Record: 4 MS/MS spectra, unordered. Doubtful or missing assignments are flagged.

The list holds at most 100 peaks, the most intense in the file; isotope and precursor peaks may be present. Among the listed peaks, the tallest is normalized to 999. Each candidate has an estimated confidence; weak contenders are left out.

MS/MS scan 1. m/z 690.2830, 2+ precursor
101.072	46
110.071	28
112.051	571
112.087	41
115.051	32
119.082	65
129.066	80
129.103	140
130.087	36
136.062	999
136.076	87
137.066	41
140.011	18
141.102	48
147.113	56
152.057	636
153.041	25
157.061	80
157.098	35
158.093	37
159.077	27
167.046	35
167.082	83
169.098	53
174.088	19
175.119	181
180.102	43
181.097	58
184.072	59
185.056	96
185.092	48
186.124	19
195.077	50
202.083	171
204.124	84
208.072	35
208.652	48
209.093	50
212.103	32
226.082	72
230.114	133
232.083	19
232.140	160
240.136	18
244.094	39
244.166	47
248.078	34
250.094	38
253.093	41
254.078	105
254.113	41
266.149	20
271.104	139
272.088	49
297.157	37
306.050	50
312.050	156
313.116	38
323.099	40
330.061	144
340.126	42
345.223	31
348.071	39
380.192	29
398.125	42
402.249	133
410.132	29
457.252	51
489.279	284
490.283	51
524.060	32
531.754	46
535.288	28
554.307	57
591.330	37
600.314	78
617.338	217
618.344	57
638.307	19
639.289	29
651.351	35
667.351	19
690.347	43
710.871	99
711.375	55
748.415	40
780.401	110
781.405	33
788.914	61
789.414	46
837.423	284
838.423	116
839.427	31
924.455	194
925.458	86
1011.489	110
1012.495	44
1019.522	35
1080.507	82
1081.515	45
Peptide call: SNS[+79.9663]SSGYQSGLGR (95%)
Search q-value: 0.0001
Fragment annotation: immonium Q (101.072), immonium R-NH3 (112.087), immonium Y (136.076), y1-NH3 (158.093), a2 (174.088), y1 (175.119), b2-H2O (184.072), b2-NH3 (185.056), b2 (202.083), y2 (232.140), b3-H3PO4 (271.104), y3 (345.223), y4 (402.249), y5 (489.279), y5 isotope (490.283), y6-NH3 (600.314), y6 (617.338), y6 isotope (618.344), y7 (780.401), y7 isotope (781.405), y8 (837.423), y8 isotope (838.423), y8 2nd isotope (839.427), y9 (924.455), y9 isotope (925.458), y10 (1011.489), y10 isotope (1012.495), y11-H3PO4 (1080.507), y11-H3PO4 isotope (1081.515)

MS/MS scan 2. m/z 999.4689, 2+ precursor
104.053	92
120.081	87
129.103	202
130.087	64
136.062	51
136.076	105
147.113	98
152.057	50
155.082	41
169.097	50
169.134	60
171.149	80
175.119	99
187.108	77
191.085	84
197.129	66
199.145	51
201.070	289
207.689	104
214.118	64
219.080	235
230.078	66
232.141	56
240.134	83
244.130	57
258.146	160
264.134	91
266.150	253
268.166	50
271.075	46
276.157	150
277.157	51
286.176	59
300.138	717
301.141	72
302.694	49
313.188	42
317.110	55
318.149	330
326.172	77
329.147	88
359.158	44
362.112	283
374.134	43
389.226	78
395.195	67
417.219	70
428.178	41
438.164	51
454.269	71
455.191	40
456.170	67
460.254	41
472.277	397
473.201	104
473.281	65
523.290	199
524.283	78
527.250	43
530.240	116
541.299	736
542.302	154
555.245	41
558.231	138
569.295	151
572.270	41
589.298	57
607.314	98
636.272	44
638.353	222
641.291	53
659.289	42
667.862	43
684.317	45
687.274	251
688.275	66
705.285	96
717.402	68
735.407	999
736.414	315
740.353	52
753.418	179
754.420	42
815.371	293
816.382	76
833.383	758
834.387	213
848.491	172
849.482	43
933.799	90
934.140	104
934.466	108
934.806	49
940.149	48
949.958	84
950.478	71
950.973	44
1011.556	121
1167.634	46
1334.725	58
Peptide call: MSVVNDSGVYLPPS[+79.9663]PVEK (99%)
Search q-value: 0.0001
Fragment annotation: immonium M (104.053), y1-H2O (129.103), y1-NH3 (130.087), immonium Y (136.076), y1 (147.113), int(SV-H2O) (169.097), int(PV-CO) (169.134), int(VV-CO) (171.149), int(SV) (187.108), a2 (191.085), int(PV) (197.129), int(VV) (199.145), b2-H2O (201.070), int(VN) (214.118), b2 (219.080), int(ND) (230.078), int(SGV) (244.130), y2-H2O (258.146), int(SVV-H2O) (268.166), y2 (276.157), int(YL) (277.157), int(SVV) (286.176), b3-H2O (300.138), b3-H2O isotope (301.141), int(VVN) (313.188), int(NDS) (317.110), b3 (318.149), int(PVE) (326.172), int(VND) (329.147), int(DSGV) (359.158), int(PPS[+79.9663]) (362.112), int(NDSG) (374.134), a4 (389.226), b4 (417.219), y4-H2O (454.269), y4 (472.277), y4 isotope (473.281), y5-H3PO4 (541.299), y5-H3PO4 isotope (542.302), int(PPS[+79.9663]PV) (558.231), y6-H3PO4 (638.353), int(PPS[+79.9663]PVE) (687.274), int(PPS[+79.9663]PVE) isotope (688.275), y7-H3PO4 (735.407), y7-H3PO4 isotope (736.414), y7-H2O (815.371), y7 (833.383), y7 isotope (834.387), y8-H3PO4 (848.491), precursor-H3PO4 2+ (950.478), precursor-H3PO4 2+ isotope (950.973), y9-H3PO4 (1011.556), y11-H3PO4 (1167.634)

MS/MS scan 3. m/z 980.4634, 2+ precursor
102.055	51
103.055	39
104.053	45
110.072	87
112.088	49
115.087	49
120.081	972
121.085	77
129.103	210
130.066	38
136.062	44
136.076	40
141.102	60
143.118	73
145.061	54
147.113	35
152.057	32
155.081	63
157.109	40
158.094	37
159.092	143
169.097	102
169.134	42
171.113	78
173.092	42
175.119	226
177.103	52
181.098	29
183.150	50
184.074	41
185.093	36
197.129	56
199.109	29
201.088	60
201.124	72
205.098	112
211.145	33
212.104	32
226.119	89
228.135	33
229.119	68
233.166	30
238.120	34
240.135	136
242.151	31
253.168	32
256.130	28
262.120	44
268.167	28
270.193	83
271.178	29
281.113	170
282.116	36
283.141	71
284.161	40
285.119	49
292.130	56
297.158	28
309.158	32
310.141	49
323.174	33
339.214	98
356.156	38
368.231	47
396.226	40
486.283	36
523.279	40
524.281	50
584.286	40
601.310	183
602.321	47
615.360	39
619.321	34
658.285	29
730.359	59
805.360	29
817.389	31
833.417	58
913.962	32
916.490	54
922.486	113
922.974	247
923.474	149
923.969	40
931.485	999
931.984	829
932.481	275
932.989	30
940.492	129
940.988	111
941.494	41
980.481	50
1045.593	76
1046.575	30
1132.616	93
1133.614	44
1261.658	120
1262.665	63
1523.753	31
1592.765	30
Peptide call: RLS[+79.9663]FDESPYAVGAAAGIR (90%)
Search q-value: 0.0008
Fragment annotation: immonium E (102.055), immonium R-NH3 (112.088), immonium F (120.081), immonium F isotope (121.085), immonium Y (136.076), int(AV-CO) (143.118), y1-H2O (157.109), y1-NH3 (158.094), int(AV) (171.113), y1 (175.119), int(SP) (185.093), int(AVG) (228.135), int(AGI) (242.151), b2-NH3 (253.168), b2 (270.193), y2-NH3 (271.178), b3-H3PO4 (339.214), b4-H3PO4 (486.283), b5-H3PO4 (601.310), y7 (615.360), b6-H3PO4 (730.359), b7-H3PO4 (817.389), precursor-H3PO4 2+ (931.485), precursor-H3PO4 2+ isotope (931.984), precursor-H3PO4 2+ 2nd isotope (932.481), precursor-H3PO4 2+ 3rd isotope (932.989), y12 (1132.616), y12 isotope (1133.614), y13 (1261.658), y13 isotope (1262.665), y15 (1523.753), y16-H3PO4 (1592.765)

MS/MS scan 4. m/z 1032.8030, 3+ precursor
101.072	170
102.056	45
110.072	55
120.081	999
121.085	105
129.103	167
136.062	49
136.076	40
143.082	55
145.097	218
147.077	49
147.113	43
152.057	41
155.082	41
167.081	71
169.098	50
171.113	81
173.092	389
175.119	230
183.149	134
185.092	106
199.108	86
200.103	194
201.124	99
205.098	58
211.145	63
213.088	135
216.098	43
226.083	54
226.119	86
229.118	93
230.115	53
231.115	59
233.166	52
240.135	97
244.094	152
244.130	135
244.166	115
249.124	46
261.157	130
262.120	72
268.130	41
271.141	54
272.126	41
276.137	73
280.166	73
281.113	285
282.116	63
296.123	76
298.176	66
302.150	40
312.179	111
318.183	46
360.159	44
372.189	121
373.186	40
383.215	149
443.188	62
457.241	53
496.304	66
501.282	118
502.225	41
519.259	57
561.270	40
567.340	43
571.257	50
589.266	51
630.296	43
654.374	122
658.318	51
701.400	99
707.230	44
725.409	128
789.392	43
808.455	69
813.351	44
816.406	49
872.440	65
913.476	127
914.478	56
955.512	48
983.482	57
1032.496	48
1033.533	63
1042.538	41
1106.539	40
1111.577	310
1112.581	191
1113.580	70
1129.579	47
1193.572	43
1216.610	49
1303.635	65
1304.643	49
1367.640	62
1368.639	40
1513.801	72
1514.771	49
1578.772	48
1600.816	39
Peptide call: TAAQFSVSPSTFQS[+79.9663]PISSSSFM[+15.9949]ASALAHR (40%); else TAAQFSVS[+79.9663]PSTFQSPISSSSFM[+15.9949]ASALAHR (35%); else TAAQFSVSPS[+79.9663]TFQSPISSSSFM[+15.9949]ASALAHR (5%)
The fragments leave the site open.
Fragment annotation for the first candidate: immonium Q (101.072), immonium H (110.072), immonium F (120.081), immonium F isotope (121.085), a2 (145.097), b2-H2O (155.082), b2 (173.092), y1 (175.119), b3-H2O (226.119), int(ASA) (230.115), b3 (244.130), int(AAQ) (271.141), int(SPS) (272.126), int(PIS-H2O) (280.166), int(PIS) (298.176), y2 (312.179), b4 (372.189), y3 (383.215), y4 (496.304), b5-NH3 (502.225), b5 (519.259), int(PSTFQ) (561.270), y5 (567.340), b6-NH3 (589.266), y6 (654.374), y7 (725.409), y15 2+ (789.392), y8 (872.440), y9-CH4SO (955.512), y10-CH4SO (1042.538), y10 (1106.539), y11-CH4SO (1129.579), y11 (1193.572), y12-CH4SO (1216.610), y13-CH4SO (1303.635), y13-CH4SO isotope (1304.643), y13 (1367.640), y13 isotope (1368.639)

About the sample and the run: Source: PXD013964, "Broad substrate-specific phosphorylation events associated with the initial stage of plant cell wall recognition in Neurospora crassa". The sample was obtained from Neurospora crassa. Protein digestion was performed with trypsin. Source instrument: Q Exactive.